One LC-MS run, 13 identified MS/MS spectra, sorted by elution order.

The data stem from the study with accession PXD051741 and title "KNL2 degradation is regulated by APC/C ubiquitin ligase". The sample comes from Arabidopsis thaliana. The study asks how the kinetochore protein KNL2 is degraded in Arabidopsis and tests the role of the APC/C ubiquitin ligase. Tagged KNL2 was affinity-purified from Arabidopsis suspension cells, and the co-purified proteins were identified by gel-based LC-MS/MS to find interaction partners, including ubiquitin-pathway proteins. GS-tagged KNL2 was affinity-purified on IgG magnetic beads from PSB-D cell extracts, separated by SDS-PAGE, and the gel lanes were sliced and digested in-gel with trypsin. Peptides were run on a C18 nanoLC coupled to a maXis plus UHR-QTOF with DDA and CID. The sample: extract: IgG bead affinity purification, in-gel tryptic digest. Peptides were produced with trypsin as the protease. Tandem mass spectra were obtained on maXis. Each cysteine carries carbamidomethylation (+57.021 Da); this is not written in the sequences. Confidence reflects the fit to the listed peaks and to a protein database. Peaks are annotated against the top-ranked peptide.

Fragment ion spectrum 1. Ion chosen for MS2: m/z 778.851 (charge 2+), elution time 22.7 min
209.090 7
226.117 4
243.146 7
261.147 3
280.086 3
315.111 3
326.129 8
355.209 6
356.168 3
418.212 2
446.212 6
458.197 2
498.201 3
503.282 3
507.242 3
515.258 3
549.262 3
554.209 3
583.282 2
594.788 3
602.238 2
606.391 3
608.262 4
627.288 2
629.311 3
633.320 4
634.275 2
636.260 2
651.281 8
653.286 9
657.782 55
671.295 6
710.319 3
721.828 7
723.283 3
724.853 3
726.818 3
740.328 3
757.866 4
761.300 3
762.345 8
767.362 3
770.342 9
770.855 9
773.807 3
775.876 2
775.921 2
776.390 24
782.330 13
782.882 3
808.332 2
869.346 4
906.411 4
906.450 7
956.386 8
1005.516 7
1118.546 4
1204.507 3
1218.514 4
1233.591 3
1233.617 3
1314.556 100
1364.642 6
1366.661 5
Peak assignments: y5 (507.24); y7 (651.28); y8 (782.33); y9 (869.35); y10 (956.39); y14 (1314.56); y14^2 (657.78); y15^2 (721.83); b2 (243.15); b9 (906.41); b2-NH3 (226.12); parent-NH3^2 (770.34)
Rank 1: NKPGGFSSMGSMGSGR
Reliability: 90%
Elemental formula: C62H101N21O22S2

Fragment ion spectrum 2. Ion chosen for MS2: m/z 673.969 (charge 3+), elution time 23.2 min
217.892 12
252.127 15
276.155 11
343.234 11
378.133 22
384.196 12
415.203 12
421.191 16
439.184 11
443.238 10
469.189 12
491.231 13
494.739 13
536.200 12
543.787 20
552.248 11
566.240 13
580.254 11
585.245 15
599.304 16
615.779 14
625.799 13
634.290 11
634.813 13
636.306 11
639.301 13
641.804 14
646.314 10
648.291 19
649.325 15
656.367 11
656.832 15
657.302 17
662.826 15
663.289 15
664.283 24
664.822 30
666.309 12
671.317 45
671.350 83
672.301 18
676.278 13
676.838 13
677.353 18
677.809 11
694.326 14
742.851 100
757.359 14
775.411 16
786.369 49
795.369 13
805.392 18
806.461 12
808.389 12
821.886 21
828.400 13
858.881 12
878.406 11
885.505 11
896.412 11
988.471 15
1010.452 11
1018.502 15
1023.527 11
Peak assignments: y14^2 (694.33); y15^2 (742.85); y16^2 (786.37); y17^2 (821.89); b3 (378.13); b5 (536.20); y13-NH3^2 (657.30); parent^2 (1010.45)
Rank 1: TEM(+15.99)ASPGDEVASHGSNLSSK
Reliability: 90%
Elemental formula: C80H130N24O35S

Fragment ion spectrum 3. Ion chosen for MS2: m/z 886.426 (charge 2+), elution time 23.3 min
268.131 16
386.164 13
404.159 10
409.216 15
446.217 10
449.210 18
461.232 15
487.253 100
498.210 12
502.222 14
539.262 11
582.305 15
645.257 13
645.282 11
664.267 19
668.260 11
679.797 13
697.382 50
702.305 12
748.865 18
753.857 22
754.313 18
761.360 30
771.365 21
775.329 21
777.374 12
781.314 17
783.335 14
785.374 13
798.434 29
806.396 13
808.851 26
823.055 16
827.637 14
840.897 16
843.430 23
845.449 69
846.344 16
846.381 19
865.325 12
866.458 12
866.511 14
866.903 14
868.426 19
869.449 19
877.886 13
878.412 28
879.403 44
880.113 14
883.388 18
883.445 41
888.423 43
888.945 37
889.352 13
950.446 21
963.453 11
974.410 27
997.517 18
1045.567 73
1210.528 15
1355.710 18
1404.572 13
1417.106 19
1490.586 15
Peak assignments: y4 (487.25); y6 (697.38); y7 (798.43); y9 (997.52); y14^2 (748.87); b8 (775.33); b9 (846.34); b10 (974.41); b4-H2O (386.16)
Rank 1: TSSQNGAEAQTPLPQDK
Reliability: 90%
Elemental formula: C72H118N22O30

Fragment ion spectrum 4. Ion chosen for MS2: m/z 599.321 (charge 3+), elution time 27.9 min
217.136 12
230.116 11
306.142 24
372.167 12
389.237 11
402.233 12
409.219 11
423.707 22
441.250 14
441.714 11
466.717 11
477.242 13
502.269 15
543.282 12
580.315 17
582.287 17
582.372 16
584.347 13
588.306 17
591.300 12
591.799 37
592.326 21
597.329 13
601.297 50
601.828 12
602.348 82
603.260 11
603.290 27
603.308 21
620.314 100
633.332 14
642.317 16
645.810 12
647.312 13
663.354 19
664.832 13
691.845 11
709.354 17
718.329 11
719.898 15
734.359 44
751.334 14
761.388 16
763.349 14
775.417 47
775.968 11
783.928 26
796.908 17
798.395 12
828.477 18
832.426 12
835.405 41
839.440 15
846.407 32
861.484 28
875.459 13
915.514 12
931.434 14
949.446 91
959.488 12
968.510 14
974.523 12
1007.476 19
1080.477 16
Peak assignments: y12^2 (663.35); y13^2 (719.90); y14^2 (783.93); b2 (230.12); b5 (584.35); b13^2 (761.39); y14-NH3^2 (775.42); y15-NH3^2 (839.44); b11-NH3^2 (645.81)
Rank 1: TQQLIDEHKDVLTGAK
Reliability: 90%
Elemental formula: C77H130N22O27

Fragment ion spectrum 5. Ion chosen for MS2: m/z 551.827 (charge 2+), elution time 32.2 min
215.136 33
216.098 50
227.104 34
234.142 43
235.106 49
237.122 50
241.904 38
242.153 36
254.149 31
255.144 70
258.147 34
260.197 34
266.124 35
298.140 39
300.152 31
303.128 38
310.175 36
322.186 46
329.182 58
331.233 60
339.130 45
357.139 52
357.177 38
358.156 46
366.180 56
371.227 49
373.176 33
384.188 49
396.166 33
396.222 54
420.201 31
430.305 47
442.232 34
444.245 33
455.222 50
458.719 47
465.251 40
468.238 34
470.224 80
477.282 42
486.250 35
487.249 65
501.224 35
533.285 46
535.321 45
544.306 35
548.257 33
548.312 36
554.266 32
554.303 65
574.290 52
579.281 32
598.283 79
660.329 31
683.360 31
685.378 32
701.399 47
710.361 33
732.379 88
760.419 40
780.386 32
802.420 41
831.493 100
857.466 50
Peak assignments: y2 (260.20); y3 (331.23); y4 (430.31); y9 (831.49); b4 (329.18); b7 (574.29); b3-H2O (254.15); b6-H2O (455.22)
Rank 1: GTLGSGTVVAIK
Reliability: 99%
Elemental formula: C48H87N13O16

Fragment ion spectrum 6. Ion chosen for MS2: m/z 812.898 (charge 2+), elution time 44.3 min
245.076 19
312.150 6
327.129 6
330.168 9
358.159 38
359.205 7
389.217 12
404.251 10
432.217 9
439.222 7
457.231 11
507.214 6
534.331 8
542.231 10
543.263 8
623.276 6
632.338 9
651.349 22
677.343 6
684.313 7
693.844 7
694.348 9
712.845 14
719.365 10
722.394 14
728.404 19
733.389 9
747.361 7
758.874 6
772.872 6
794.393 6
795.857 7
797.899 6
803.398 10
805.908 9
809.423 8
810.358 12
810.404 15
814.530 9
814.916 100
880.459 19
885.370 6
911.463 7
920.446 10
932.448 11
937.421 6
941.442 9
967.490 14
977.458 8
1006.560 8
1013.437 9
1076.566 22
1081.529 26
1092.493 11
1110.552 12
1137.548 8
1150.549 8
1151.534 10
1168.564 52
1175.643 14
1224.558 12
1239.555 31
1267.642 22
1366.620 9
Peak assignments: y5 (651.35); y6 (722.39); y7 (809.42); y8 (880.46); y9 (967.49); y10 (1081.53); y11 (1168.56); y12 (1267.64); b2 (245.08); b3 (358.16); b4 (457.23); y8-NH3^2 (432.22); y11-H2O (1150.55); y11-NH3 (1151.53); b4-H2O (439.22); a3 (330.17)
Rank 1: DEIVSNSASAPMYLK
Reliability: 99%
Elemental formula: C70H113N17O25S

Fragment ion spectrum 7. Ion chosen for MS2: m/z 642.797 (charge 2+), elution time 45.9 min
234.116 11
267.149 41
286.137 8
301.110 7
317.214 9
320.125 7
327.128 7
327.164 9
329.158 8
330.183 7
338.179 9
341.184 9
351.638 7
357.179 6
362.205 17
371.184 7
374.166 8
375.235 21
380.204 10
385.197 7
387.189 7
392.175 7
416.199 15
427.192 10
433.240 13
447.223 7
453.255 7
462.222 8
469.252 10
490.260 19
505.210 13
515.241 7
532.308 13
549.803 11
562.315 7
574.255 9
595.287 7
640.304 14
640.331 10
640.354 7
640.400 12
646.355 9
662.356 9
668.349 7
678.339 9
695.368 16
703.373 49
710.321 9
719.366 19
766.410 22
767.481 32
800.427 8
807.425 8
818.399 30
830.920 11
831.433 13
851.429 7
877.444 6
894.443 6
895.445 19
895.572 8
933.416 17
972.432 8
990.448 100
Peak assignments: y3 (375.24); y4 (490.26); y6 (646.36); y7 (703.37); y8 (818.40); y10 (990.45); y10-H2O (972.43); a2 (267.15); int FGD (320.13)
Rank 1: FFGDDGGVDSIR
Reliability: 99%
Elemental formula: C56H81N15O20

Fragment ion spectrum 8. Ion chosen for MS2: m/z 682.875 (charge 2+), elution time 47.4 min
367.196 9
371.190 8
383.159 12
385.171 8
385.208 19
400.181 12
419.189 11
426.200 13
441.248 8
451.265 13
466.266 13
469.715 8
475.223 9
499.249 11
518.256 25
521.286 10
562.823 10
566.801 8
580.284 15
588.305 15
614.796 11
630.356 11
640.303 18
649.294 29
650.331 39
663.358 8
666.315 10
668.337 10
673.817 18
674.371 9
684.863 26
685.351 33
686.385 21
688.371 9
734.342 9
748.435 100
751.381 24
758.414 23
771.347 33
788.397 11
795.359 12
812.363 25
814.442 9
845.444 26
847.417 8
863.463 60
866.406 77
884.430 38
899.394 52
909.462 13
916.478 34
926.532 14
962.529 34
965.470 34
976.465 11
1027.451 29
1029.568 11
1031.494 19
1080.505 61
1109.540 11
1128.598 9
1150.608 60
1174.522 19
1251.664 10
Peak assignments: y3 (451.27); y6 (748.44); y7 (863.46); y8 (962.53); y10 (1150.61); y11 (1251.66); y7-H2O (845.44); y10-H2O^2 (566.80); b4-H2O (385.21)
Rank 1: ITSTVDPSIYLR
Reliability: 99%
Elemental formula: C61H101N15O20

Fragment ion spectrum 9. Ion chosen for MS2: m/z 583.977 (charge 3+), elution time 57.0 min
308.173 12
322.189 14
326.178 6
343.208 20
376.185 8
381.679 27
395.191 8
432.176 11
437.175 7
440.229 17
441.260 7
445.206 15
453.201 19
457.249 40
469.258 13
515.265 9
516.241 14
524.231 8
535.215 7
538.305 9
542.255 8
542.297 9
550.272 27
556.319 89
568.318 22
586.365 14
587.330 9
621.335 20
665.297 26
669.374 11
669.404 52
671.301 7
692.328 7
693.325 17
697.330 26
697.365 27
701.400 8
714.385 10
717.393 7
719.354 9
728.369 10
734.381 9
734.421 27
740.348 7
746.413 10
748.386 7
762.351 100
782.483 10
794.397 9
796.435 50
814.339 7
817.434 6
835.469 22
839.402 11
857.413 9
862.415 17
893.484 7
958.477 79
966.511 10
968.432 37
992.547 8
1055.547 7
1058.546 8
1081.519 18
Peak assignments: y3 (343.21); y4 (457.25); y5 (556.32); y6 (669.40); y7 (782.48); b4 (395.19); b5 (524.23); b7 (692.33); b8 (839.40); b9 (968.43); b10 (1081.52); y3-NH3 (326.18); y4-NH3 (440.23); y12-H2O^2 (669.37); int EPAF (445.21); int PEPAF (542.26); int PEPAFE (671.30)
Rank 1: APEPEPAFEILVNPAR
Reliability: 99%
Elemental formula: C80H124N20O24

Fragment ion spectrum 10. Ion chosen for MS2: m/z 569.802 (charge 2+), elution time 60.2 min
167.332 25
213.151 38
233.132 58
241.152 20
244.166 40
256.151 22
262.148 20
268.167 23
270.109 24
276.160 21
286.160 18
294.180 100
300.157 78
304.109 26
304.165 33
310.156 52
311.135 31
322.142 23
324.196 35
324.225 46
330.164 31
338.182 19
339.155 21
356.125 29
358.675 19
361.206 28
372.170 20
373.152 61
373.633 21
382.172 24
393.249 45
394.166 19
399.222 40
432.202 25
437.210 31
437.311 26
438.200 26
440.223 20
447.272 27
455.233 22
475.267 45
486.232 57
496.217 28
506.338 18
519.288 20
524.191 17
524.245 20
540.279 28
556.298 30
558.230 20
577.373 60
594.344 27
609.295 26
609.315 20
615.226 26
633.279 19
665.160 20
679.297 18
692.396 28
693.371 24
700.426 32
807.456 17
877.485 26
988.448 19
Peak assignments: y2 (294.18); y3 (393.25); y4 (506.34); y5 (577.37); y6 (692.40); b5 (633.28); a2 (233.13)
Rank 1: M(+15.99)LWDALVFK
Reliability: 99%
Elemental formula: C55H83N11O13S

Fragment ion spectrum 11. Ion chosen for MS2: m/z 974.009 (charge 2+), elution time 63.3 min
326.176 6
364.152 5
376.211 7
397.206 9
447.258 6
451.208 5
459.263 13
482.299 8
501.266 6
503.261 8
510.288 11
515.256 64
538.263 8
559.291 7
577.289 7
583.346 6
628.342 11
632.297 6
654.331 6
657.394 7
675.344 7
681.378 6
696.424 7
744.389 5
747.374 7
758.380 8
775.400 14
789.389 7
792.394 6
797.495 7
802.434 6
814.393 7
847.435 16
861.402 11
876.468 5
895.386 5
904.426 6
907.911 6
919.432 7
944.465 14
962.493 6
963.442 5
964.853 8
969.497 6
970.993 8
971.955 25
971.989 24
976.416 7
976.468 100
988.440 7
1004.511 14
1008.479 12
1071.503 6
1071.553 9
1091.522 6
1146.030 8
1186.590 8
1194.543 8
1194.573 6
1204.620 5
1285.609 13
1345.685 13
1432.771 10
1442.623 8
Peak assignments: y4 (515.26); y5 (628.34); y6 (775.40); y8 (1004.51); y11 (1345.69); b4 (503.26); b12 (1432.77); y6-NH3 (758.38)
Rank 1: FNIQVNNLTQFLPQDR
Reliability: 90%
Elemental formula: C87H135N25O26

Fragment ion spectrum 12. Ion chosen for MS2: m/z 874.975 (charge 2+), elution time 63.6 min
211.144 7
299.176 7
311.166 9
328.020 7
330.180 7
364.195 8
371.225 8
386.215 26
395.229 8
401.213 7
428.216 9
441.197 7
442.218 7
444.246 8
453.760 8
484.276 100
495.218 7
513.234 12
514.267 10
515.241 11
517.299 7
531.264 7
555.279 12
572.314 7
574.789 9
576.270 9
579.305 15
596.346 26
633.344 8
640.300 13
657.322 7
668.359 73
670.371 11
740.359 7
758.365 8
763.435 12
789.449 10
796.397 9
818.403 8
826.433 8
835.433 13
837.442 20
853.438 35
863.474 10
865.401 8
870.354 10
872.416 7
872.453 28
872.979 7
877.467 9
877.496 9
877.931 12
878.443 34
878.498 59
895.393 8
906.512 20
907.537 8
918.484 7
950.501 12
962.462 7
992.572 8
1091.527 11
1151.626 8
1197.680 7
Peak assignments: y5 (484.28); y7 (668.36); y9 (878.50); b3 (299.18); b4 (428.22); b7 (657.32); b8 (758.37); y8-H2O (763.44); b7-NH3 (640.30); b8-H2O (740.36); b9-H2O (853.44); b10-H2O (950.50); int PIPS (395.23)
Rank 1: GQIEAGTTIPIPSPPSLA
Reliability: 90%
Elemental formula: C78H129N19O26

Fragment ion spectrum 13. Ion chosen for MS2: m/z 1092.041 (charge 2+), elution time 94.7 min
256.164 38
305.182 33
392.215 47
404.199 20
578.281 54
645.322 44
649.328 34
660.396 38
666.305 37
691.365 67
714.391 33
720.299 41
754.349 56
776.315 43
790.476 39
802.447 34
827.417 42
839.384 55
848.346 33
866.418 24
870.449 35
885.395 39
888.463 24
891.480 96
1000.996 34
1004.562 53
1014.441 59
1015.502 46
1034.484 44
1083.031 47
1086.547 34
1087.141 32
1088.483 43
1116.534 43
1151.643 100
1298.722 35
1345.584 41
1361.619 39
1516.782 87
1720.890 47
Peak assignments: y3 (305.18); y4 (392.22); y6 (578.28); y7 (691.37); y9 (891.48); y10 (1004.56); y11 (1151.64); y12 (1298.72); y14 (1516.78); y16 (1720.89); b7 (754.35); b8 (885.40); b9-H2O (1014.44); b12-H2O (1361.62); parent-H2O^2 (1083.03)
Rank 1: ALYDGFSMFFLSLLDASSAK
Reliability: 99%
Elemental formula: C102H151N21O30S